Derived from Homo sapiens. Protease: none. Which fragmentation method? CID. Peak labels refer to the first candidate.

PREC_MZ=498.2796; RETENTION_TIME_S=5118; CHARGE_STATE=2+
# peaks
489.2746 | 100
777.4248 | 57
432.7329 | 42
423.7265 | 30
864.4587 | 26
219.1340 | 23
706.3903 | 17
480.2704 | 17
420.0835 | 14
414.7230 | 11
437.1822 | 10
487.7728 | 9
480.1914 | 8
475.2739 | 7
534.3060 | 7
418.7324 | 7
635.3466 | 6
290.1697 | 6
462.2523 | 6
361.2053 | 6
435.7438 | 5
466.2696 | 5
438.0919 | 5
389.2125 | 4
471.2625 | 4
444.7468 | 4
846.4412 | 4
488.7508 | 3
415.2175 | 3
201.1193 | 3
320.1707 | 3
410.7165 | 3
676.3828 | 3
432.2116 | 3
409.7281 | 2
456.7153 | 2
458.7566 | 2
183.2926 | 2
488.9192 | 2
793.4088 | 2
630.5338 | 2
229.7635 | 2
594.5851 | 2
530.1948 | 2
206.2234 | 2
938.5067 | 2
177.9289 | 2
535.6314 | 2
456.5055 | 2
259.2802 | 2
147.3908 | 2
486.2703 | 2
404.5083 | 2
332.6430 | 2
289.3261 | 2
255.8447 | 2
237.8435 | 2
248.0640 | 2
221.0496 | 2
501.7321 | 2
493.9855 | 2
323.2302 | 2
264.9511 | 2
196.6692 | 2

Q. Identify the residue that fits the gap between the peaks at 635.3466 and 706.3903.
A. The separation is 71.0437, consistent with alanine (A) at residue mass 71.0371.

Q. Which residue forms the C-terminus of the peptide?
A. Leucine or isoleucine, L/I.

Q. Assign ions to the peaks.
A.
ion	m/z
y2 +SL	219.13
y3 +A	290.17
y4 +A	361.21
y5 +T	462.25
y7 +LT	676.38
b2 +YR	320.17
b4 +LT	534.31
b5 +T	635.35
b6 +A	706.39
b7 +A	777.42
b7²⁺	389.21
b8 +S	864.46
b8²⁺	432.73
b8-H2O	846.44
b8-H2O²⁺	423.73
prec-H2O²⁺	489.27

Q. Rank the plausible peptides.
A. YRLTTAASL (prob. 99%)

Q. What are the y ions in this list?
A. y2, y3, y4, y5 and y7.

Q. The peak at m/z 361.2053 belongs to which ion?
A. m/z 361.2053 is y4: the last 4 residues (AASL), charge 1+.

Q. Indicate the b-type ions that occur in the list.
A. b2, b4, b5, b6, b7 and b8.

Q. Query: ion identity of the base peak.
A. m/z 489.2746 is assigned as prec-H2O²⁺, that is, the whole peptide after loss of water.